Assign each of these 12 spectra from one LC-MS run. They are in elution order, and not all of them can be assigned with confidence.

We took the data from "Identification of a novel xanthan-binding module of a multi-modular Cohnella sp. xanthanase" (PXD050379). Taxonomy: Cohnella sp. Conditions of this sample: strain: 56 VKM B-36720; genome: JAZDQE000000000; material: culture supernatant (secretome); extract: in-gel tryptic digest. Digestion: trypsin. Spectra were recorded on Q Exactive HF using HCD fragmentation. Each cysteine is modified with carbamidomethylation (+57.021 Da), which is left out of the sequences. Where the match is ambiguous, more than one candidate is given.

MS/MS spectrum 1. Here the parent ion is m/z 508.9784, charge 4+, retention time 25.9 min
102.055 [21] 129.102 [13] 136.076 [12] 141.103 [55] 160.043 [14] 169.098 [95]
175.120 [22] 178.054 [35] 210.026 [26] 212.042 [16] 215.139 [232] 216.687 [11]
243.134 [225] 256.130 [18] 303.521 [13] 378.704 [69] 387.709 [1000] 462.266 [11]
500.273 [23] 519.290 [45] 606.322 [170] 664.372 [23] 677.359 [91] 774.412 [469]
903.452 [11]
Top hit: unidentified

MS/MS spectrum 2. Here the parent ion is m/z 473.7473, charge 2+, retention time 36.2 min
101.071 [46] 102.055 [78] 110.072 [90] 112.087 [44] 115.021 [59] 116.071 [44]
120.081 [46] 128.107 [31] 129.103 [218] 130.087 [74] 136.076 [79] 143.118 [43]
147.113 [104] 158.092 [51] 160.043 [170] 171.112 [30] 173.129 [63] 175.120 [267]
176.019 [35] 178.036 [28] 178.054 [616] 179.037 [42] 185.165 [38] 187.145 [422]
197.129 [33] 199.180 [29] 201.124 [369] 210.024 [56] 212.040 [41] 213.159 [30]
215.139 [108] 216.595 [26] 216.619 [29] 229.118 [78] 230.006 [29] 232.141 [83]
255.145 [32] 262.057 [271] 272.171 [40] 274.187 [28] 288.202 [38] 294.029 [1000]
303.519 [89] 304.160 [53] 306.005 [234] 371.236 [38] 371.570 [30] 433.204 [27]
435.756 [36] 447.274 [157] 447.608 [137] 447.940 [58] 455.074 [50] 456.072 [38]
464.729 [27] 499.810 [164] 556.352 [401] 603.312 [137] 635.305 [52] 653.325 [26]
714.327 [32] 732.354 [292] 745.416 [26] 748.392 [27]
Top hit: TLEGLEER (prob. 0.70); another sequence or form (prob. 0.30)
Fragment assignments: y1 = 175.12 | y2 = 304.16 | y3 = 433.20 | y5 = 603.31 | y6 = 732.35 | b2 = 215.14 | y1-NH3 = 158.09 | b2-H2O = 197.13 | a2 = 187.15 | imm. E = 102.06 | imm. R-NH3 = 112.09

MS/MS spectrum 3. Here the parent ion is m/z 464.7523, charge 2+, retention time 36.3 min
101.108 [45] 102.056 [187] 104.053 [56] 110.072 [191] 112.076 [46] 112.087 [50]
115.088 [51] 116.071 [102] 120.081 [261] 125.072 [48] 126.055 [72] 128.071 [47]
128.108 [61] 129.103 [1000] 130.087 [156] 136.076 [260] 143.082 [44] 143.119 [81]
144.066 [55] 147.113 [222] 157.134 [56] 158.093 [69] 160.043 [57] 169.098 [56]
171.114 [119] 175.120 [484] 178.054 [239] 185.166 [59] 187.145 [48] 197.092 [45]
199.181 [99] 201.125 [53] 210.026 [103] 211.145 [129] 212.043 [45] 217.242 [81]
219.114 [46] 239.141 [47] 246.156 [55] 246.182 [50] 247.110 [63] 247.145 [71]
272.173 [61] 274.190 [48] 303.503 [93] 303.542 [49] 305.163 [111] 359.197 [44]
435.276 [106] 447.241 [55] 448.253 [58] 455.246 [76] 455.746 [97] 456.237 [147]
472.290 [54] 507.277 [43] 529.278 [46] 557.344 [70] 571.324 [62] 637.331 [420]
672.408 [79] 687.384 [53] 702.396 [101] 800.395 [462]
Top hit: KYSDFIR (prob. 0.75); another sequence or form (prob. 0.25)
Fragment assignments: y1 = 175.12 | y3 = 435.28 | y5 = 637.33 | y6 = 800.40 | y1-NH3 = 158.09 | a1 = 101.11 | p-H2O^2 = 455.75 | p-NH3^2 = 456.24 | imm. R-NH3 = 112.09 | imm. F = 120.08 | imm. Y = 136.08

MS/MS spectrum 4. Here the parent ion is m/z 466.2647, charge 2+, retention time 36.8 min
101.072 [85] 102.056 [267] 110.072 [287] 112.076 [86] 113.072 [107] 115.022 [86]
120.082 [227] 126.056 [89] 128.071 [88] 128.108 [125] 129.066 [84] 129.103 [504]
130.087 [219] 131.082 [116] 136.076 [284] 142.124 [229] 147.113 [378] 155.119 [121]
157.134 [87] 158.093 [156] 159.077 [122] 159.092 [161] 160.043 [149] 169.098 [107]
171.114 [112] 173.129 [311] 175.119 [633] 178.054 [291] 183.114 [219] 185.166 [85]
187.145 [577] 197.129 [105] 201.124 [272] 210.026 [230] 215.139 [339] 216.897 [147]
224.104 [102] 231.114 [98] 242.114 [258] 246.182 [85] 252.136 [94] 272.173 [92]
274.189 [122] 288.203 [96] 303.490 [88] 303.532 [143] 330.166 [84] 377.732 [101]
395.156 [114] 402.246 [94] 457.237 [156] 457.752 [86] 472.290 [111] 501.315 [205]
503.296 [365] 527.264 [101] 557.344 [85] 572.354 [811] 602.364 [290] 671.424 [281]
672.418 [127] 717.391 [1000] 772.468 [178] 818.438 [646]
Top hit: ITDVTNLR (prob. 0.99)
Mods: none; Monoisotopic mass: 930.5134 Da; Error: +1.5 ppm; Stretches of unproven order: none
Fragment assignments: y1 = 175.12 | y2 = 288.20 | y3 = 402.25 | y4 = 503.30 | y5 = 602.36 | y6 = 717.39 | y7 = 818.44 | b2 = 215.14 | b3 = 330.17 | y1-NH3 = 158.09 | b2-H2O = 197.13 | a2 = 187.15 | p-NH3^2 = 457.75

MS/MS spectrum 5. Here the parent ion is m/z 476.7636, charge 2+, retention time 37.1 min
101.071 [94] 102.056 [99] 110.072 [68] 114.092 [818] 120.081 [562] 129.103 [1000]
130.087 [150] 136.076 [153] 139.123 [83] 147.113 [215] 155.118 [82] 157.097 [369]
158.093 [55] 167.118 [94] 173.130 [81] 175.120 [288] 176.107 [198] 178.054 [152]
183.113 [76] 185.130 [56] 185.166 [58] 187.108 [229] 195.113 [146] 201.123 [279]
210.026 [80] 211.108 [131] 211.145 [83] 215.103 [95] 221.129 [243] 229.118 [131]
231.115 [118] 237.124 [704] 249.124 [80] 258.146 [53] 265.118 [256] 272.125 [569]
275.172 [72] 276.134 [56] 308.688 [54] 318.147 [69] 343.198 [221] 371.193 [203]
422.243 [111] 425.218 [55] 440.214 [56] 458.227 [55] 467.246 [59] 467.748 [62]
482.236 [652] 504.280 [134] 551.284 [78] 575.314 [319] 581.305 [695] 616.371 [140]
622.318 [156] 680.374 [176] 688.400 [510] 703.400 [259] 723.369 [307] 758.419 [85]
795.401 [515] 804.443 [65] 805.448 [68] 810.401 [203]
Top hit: TYLATVER (prob. 0.70); another sequence or form (prob. 0.30)
Fragment assignments: y1 = 175.12 | y4 = 504.28 | y5 = 575.31 | y6 = 688.40 | b2 = 265.12 | y1-NH3 = 158.09 | a2 = 237.12 | p-H2O^2 = 467.75 | imm. E = 102.06 | imm. Y = 136.08

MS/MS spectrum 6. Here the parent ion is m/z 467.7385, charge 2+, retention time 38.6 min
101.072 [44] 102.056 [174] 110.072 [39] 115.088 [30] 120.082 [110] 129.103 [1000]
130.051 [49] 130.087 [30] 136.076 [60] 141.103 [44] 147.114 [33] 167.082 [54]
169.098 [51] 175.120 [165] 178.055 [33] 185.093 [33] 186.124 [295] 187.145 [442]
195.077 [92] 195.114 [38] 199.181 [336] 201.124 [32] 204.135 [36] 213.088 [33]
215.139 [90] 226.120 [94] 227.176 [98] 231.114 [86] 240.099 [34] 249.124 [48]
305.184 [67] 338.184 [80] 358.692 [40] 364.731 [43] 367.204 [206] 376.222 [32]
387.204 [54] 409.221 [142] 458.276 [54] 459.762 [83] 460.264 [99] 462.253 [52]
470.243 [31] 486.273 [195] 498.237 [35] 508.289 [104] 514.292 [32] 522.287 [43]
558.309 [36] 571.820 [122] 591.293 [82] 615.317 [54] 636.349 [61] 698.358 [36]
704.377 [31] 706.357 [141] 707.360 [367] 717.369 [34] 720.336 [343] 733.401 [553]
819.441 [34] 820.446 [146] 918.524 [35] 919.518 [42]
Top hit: TIEEMVGR (prob. 0.65); another sequence or form (prob. 0.35)
Fragment assignments: y1 = 175.12 | y4 = 462.25 | y5 = 591.29 | y6 = 720.34 | b2 = 215.14 | a2 = 187.15 | imm. E = 102.06

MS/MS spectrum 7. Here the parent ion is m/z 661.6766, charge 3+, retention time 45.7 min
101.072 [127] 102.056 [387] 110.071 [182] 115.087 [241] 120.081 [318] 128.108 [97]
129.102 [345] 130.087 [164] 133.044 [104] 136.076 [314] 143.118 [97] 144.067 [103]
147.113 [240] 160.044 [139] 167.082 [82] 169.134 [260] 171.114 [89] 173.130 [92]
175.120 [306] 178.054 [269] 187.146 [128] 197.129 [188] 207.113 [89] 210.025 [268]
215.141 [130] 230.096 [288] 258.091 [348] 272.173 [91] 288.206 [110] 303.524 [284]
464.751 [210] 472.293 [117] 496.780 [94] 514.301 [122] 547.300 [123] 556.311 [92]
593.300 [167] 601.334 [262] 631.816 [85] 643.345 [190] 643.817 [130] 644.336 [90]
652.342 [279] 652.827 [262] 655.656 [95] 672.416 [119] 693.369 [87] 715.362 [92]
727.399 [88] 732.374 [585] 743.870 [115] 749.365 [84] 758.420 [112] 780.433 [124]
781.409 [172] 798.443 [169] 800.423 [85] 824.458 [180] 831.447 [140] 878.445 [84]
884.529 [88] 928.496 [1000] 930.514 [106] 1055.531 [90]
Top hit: no confident match

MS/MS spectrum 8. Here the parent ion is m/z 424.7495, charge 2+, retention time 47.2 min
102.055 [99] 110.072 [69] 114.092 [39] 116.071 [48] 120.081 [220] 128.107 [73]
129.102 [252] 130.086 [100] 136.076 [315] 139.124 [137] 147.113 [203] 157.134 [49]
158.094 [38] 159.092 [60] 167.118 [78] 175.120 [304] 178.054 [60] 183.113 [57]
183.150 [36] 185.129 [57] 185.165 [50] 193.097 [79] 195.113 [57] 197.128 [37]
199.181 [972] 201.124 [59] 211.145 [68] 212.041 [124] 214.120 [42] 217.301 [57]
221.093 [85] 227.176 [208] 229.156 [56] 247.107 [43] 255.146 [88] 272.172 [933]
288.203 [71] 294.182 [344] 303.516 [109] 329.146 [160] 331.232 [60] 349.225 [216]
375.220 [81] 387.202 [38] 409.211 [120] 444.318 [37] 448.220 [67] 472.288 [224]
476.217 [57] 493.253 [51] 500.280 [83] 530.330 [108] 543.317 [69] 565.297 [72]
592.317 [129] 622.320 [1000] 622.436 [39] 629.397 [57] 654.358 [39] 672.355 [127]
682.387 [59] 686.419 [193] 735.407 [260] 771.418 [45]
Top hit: LLGGVDFK (prob. 0.90)
Mods: none; Monoisotopic mass: 847.4804 Da; Error: +4.8 ppm; Stretches of unproven order: G4-V5
Fragment assignments: y1 = 147.11 | y2 = 294.18 | y3 = 409.21 | y5 = 565.30 | y6 = 622.32 | y7 = 735.41 | b2 = 227.18 | y1-H2O = 129.10 | y1-NH3 = 130.09 | a2 = 199.18 | int(GGV) = 214.12 | int(GGVD) = 329.15 | imm. F = 120.08

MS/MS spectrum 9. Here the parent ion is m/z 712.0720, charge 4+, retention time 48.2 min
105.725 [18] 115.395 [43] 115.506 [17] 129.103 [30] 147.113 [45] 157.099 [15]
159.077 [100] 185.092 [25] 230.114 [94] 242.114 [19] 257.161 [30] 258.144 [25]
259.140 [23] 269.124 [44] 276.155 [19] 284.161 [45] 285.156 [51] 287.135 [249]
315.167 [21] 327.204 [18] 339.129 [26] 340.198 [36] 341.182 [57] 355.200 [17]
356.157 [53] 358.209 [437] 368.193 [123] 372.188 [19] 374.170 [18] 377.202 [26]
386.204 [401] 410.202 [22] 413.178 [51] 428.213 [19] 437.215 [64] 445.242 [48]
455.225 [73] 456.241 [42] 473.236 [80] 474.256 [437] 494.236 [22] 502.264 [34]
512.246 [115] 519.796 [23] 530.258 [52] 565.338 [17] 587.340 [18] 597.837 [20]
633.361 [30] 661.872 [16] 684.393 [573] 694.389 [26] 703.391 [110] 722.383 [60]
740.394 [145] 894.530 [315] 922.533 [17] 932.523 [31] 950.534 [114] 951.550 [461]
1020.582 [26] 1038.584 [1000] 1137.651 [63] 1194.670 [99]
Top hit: unknown
Seems to contain ions of: TGAGVSGPIPLPTEK (2+), giving y1 = 147.11 | b2 = 159.08 | b3 = 230.11 | y2 = 276.16 | b4 = 287.14 | y3 = 377.20 | b5 = 386.20 | b6 = 473.24 | y4 = 474.26 | b7 = 530.26 | y5 = 587.34 | y6 = 684.39 | b9 = 740.39 | y8 = 894.53 | b11 = 950.53 | y9 = 951.55 | y10 = 1038.58 | y11 = 1137.65 | y12 = 1194.67

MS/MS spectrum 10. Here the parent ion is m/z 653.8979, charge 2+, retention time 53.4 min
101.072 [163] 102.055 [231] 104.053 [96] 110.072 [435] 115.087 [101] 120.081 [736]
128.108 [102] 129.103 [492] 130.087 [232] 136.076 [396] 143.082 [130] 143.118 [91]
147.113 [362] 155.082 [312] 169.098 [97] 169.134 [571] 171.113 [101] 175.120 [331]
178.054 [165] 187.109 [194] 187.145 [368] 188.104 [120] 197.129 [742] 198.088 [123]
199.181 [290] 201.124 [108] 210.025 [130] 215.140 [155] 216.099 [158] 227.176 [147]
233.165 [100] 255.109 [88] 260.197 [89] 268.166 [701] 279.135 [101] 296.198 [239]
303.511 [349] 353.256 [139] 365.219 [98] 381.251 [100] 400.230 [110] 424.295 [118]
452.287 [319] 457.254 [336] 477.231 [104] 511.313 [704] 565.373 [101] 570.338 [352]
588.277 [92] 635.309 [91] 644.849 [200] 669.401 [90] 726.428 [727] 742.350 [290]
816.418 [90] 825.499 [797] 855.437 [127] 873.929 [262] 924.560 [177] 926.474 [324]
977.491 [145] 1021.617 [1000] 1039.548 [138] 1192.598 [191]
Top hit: VSVPVVGVIGPGAR (prob. 0.99)
Mods: none; Monoisotopic mass: 1305.7769 Da; Error: +3.3 ppm; Stretches of unproven order: V1-S2, P11-A13
Fragment assignments: y1 = 175.12 | y4 = 400.23 | y5 = 457.25 | y6 = 570.34 | y7 = 669.40 | y8 = 726.43 | y9 = 825.50 | y10 = 924.56 | y11 = 1021.62 | y11^2 = 511.31 | b2 = 187.11 | b2-H2O = 169.10 | b3-H2O = 268.17 | b4-H2O = 365.22 | int(VPV) = 296.20 | int(PVVGV) = 452.29 | int(PVVGVI) = 565.37

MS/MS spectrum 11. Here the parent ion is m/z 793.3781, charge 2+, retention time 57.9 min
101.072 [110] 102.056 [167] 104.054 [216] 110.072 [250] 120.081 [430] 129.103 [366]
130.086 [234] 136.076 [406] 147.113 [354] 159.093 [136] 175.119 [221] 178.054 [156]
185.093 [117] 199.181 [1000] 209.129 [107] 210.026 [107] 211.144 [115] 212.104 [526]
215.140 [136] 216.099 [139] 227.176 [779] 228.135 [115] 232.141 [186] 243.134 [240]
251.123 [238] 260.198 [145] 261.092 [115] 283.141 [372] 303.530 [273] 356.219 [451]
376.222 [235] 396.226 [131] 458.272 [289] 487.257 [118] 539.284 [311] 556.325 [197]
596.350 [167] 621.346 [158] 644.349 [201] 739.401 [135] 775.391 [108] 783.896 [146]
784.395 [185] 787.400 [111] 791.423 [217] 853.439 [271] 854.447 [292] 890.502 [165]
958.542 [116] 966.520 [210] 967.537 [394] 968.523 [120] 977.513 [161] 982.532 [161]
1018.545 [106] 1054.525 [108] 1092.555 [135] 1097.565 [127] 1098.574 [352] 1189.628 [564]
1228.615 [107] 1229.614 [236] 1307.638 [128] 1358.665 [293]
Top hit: MFTNDSVFWPSVR (prob. 0.95)
Mods: none; Monoisotopic mass: 1584.7395 Da; Error: +1.4 ppm; Stretches of unproven order: M1-F2, T3-N4, P10-V12
Fragment assignments: y1 = 175.12 | y4 = 458.27 | y5 = 644.35 | y6 = 791.42 | y7 = 890.50 | y8 = 977.51 | y9 = 1092.56 | y11 = 1307.64 | a2 = 251.12 | imm. M = 104.05 | imm. F = 120.08 | imm. W = 159.09

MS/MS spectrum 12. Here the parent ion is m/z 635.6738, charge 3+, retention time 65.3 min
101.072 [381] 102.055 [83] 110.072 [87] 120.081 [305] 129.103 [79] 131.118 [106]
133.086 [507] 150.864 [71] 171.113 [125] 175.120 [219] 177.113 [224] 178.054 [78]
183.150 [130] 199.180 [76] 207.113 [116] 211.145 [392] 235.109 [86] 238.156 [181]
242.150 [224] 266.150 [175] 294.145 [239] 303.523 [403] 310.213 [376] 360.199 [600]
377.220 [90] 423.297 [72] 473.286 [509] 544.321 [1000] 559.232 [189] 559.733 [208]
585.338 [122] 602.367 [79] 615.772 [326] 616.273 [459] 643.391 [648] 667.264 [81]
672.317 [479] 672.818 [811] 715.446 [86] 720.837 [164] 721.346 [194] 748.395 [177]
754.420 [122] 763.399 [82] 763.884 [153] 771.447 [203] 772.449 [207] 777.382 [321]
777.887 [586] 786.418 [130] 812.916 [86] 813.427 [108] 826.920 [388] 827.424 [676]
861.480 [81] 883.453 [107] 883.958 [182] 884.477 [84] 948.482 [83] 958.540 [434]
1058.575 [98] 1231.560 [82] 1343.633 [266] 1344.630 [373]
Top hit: no reliable match